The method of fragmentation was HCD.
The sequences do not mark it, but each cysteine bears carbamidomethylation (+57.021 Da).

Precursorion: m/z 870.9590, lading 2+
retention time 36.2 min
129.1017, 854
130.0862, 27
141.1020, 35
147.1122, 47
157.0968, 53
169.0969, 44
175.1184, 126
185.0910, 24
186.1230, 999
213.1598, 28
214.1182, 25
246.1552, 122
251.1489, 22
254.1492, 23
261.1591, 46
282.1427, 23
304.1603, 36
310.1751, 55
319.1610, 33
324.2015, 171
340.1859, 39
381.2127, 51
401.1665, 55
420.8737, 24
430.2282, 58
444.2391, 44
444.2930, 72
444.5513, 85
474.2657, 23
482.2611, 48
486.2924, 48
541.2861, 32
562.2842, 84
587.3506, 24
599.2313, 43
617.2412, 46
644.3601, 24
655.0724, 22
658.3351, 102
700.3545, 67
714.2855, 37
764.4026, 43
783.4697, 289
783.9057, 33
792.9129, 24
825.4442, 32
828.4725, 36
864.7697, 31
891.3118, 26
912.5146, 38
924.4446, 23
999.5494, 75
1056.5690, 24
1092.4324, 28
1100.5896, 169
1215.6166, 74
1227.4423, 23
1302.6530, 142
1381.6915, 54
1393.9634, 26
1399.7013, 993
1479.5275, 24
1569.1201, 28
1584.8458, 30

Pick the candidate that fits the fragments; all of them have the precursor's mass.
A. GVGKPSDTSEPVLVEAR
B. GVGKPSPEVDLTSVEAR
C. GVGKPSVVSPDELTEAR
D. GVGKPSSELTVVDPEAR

Selected: A, GVGKPSDTSEPVLVEAR.

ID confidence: near certain, 99%
Marked peaks: 129.1017 (a2), 157.0968 (b2), 175.1184 (y1), 185.0910 (PS internal), 186.1230 (a3), 213.1598 (VL internal), 214.1182 (b3), 246.1552 (y2), 324.2015 (b4-H2O), 401.1665 (PSDT internal), 474.2657 (y4), 587.3506 (y5), 617.2412 (PSDTSE internal), 700.3545 (y13^2+), 764.4026 (y14^2+), 783.4697 (y7), 783.9057 (b16^2+), 792.9129 (y15^2+), 912.5146 (y8), 999.5494 (y9), 1100.5896 (y10), 1215.6166 (y11), 1302.6530 (y12), 1381.6915 (y13-H2O), 1399.7013 (y13)